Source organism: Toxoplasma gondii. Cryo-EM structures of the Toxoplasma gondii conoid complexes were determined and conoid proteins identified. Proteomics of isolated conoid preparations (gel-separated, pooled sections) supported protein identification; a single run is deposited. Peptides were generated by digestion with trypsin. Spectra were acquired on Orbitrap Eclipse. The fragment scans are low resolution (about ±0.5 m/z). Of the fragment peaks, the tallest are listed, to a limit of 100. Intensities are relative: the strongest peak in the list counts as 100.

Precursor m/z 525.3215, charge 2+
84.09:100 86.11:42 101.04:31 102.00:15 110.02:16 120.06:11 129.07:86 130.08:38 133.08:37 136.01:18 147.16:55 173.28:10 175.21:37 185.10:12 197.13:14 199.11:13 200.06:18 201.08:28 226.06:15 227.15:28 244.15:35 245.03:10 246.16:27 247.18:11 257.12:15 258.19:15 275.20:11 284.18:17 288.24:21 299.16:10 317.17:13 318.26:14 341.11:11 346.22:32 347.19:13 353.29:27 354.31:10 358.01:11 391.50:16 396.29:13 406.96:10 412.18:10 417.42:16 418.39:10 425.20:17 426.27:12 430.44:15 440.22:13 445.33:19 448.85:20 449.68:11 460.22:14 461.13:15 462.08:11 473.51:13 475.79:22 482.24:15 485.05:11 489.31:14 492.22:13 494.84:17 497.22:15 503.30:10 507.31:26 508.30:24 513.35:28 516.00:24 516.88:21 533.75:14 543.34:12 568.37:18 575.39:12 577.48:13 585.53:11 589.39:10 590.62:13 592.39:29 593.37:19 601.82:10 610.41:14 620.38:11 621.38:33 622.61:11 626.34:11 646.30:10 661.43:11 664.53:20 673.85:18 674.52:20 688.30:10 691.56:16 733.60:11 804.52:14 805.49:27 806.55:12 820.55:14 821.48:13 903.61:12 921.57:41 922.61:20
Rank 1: KTNYLLAVK (prob. 99%)
Modified residues: none
Elemental formula: C49H84N12O13
Matched intensity: 24%
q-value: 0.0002
Protein: B-box zinc finger domain-containing protein (TGME49_242320, A0A125YZK2)
Position in protein: 400-408
Species: Toxoplasma gondii
Explained peaks:
129.07 y1-H2O
147.16 y1
86.11 Imm-L/I
921.57 y8
101.04 a1
246.16 y2
507.31 b4
922.61 y8 iso1
136.01 Imm-Y
430.44 y4
820.55 y7
804.52 b7
489.31 b4-H2O
317.17 y3
903.61 b8
543.34 y5
733.60 b6
620.38 b5